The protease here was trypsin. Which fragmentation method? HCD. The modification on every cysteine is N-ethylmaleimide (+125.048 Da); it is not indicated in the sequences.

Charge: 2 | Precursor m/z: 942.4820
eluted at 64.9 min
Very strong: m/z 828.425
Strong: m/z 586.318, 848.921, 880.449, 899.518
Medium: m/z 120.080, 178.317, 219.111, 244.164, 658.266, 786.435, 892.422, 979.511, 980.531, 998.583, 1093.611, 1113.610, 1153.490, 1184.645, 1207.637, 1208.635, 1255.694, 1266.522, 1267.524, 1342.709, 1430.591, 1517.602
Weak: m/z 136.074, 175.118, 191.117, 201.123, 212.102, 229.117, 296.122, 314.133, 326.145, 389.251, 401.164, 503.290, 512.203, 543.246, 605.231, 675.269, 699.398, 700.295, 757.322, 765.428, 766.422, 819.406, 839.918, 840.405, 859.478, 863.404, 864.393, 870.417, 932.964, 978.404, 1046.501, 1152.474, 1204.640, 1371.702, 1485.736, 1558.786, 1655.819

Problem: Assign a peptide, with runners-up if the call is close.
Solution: VEPSESAADVLSLPSSAPK
Certainty: confident

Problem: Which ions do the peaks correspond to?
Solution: 201.123 = a2 | 229.117 = b2 | 244.164 = y2 | 296.122 = EPS-H2O internal | 314.133 = EPS internal | 401.164 = PSES internal | 586.318 = y6 | 699.398 = y7 | 786.435 = y8 | 819.406 = y17-H2O++ | 828.425 = y17++ | 899.518 = y9 | 998.583 = y10 | 1113.610 = y11 | 1184.645 = y12 | 1255.694 = y13 | 1342.709 = y14 | 1558.786 = y16 | 1655.819 = y17

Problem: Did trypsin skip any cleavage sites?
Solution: No.

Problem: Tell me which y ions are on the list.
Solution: y2, y6, y7, y8, y9, y10, y11, y12, y13, y14, y16 and y17.

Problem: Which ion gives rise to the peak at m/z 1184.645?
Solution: m/z 1184.645 corresponds to y12, i.e. the last 12 residues (ADVLSLPSSAPK), charge 1+.

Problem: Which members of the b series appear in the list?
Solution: b2.